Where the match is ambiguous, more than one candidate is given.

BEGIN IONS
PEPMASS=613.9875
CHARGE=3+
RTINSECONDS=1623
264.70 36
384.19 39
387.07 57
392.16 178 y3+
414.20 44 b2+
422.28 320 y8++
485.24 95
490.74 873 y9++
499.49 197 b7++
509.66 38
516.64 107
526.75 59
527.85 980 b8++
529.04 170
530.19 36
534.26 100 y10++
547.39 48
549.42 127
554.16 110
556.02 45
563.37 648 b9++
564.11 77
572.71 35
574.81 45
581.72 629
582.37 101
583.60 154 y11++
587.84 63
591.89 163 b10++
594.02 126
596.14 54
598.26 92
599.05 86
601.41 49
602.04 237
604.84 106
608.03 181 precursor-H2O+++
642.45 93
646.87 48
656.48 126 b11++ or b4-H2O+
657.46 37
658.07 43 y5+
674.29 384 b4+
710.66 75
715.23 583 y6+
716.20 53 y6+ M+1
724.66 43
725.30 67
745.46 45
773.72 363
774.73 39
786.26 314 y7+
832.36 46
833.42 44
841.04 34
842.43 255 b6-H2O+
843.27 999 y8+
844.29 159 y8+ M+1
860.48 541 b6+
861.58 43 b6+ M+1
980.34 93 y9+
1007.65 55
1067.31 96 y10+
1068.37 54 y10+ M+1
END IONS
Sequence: (tmt)-ALIFVSHGAGEHC(cam)GR [99%]
Elemental formula: C77[13C]4H127N24[15N]O22S; Calculated monoisotopic mass: 1838.9413 Da; Precursor mass error: -0.3 ppm; Explained intensity: 67%; Cleavages seen: 9 of 14; Protein match: Monoglyceride lipase (Mgll, O35678); Protein positions: 43-57; Species: Mus musculus; Observed mass: 1838.941 Da; Order taken from the database: A1-L2, I3-F4, E11-H12, C13-R15

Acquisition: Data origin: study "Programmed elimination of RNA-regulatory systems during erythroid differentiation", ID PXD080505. The study's record names Homo sapiens and Mus musculus. Experimental condition: material: sorted blood reticulocytes; method: TMT multiplexed, SPS-MS3 with FAIMS; fraction: BPRP fraction 05. Protease: trypsin. Fragmentation method: CID. Fragment m/z values are accurate only to about 0.5.